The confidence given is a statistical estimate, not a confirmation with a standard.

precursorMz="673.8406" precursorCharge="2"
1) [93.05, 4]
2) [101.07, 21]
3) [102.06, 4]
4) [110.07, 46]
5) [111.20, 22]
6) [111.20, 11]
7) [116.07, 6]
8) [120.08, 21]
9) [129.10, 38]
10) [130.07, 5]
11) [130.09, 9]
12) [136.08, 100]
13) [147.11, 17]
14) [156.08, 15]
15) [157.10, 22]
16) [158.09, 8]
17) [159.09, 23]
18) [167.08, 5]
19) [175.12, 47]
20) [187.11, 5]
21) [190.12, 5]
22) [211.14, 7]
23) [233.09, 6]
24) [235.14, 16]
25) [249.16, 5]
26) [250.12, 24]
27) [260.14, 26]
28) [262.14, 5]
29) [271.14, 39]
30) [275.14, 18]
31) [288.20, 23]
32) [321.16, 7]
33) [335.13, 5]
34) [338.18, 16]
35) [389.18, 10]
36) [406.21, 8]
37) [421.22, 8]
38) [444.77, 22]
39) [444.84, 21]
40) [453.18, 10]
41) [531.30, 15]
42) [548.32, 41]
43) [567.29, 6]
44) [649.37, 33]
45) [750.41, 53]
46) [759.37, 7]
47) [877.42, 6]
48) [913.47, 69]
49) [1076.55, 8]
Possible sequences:
#1 VGNYYTTPIYR: 0.99
Chemical formula: C63H91N15O18
Error: -0.0 ppm
Explained intensity: 54%
Source protein: Probable splicing factor YJU2B (YJU2B, P13994)
Protein positions: 76-86
Order not shown by the fragments: V1-G2, P8-I9
Peak identities:
m/z 129.10: a2
m/z 136.08: Imm-Y
m/z 157.10: b2
m/z 158.09: y1-NH3
m/z 175.12: y1
m/z 211.14: int PI
m/z 271.14: b3
m/z 321.16: y2-NH3
m/z 335.13: int GNY
m/z 338.18: y2
m/z 531.30: y4-NH3
m/z 548.32: y4
m/z 649.37: y5
m/z 750.41: y6
m/z 913.47: y7
m/z 1076.55: y8

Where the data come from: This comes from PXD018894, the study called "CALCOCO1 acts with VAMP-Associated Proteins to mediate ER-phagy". Organism(s): Homo sapiens. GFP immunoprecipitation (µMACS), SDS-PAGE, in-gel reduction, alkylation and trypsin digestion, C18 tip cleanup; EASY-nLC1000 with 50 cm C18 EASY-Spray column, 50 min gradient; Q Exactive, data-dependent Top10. Sample details: strain: Flp-In T-REx HEK293; material: cell lysate; genotype: stable expression of EGFP-CALCOCO1; treatment: bait: EGFP-CALCOCO1; extract: GFP immunoprecipitate. The peptides come from proteins digested with trypsin. Spectra from Q Exactive, fragmentation method HCD.